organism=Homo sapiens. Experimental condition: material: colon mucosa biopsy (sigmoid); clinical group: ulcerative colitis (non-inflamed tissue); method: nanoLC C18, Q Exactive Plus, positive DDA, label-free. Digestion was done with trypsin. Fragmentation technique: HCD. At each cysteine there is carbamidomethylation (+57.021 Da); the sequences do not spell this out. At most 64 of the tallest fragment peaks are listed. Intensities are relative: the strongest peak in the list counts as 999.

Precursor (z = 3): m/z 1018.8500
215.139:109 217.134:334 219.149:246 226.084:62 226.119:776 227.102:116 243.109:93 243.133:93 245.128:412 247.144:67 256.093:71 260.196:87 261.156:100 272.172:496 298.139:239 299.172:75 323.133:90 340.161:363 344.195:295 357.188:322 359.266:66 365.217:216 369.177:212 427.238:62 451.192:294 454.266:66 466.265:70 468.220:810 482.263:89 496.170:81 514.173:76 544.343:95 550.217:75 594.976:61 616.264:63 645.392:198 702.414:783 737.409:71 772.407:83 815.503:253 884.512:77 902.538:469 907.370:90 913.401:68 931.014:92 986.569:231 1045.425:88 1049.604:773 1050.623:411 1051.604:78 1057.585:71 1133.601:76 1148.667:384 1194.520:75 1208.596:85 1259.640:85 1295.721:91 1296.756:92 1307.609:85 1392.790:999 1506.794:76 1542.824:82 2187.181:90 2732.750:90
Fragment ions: 1392.790 (y13+); 468.220 (int. PQNQ); 702.414 (y7+); 1049.604 (y10+); 902.538 (y9+); 1148.667 (y11+); 340.161 (int. PQN); 344.195 (int. PFV); 815.503 (y8+); 645.392 (y6+); 215.139 (a2+); 544.343 (y5+); 243.133 (b2+); 1295.721 (y12+); 907.370 (b8+); 260.196 (y2+); 884.512 (y9-H2O+); 1194.520 (b11+); 359.266 (y3+)
Best candidate: LEDGTEFDSSLPQNQPFVFSLGTGQVIK as its M+1 isotope
P(correct): 0.85
Monoisotopic mass: 3052.5029 Da
Cleavages seen: 14 of 27
Protein's organism: Homo sapiens
Neutral mass: 3053.528 Da (M+1 peak)
Order taken from the database: L1-E2, D3-D8, S9-L11, P12-Q15, G24-Q25, I27-K28